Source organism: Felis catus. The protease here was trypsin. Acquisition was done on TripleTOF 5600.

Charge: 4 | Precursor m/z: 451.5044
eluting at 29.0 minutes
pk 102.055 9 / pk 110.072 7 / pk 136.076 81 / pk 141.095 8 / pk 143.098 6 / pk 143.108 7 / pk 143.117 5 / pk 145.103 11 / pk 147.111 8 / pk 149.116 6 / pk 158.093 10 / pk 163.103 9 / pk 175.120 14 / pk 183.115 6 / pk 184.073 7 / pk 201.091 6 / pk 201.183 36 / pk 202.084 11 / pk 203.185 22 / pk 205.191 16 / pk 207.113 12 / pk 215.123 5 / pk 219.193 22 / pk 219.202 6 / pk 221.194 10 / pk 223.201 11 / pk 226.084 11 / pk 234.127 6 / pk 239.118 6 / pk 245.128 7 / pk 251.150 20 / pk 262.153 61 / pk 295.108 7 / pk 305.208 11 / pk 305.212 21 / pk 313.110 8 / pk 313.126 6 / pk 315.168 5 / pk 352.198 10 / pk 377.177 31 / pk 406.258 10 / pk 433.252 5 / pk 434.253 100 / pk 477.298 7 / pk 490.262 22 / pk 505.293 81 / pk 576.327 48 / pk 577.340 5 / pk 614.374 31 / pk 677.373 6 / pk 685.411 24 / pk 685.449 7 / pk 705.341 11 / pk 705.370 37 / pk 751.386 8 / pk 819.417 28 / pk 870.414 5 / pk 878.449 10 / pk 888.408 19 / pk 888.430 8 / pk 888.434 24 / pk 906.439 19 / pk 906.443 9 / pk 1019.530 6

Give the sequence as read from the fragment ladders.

Precursor (4+) at m/z 451.5044: neutral mass 1801.988 Da.

Stepping through the b ions from the N-terminus, beginning from a proton (1.007):
b1 434.253: +433.246 = E with the terminal +304.21
b2 505.293: +71.040 = A
b3 576.327: +71.034 = A
b4 705.370: +129.043 = E
b5 819.417: +114.047 = N
b6 906.443: +87.026 = S
b7 1019.530: +113.087 = L/I
Last b ion to whole peptide (MH+, less water): 765.46 = an unresolved gap

So far the sequence reads [iTRAQ8plex]-EAAENSL[765.46 Da], with masses in place of the unread parts. Any L could be I.

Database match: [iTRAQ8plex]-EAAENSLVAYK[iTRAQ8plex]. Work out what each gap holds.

VAYK[iTRAQ8plex] weighs 765.469, for the gap of 765.46.
The whole peptide comes to 1802.004 Da, against 1801.988 measured.

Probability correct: 0.99
Fragment annotation: {"102.06": "E immonium", "136.08": "Y immonium", "305.21": "intact tag", "406.26": "a1", "434.25": "b1", "477.30": "a2", "505.29": "b2", "576.33": "b3", "614.37": "y2", "677.37": "a4", "685.41": "y3", "705.37": "b4", "819.42": "b5", "878.45": "a6", "888.43": "b6-H2O", "906.44": "b6", "1019.53": "b7"}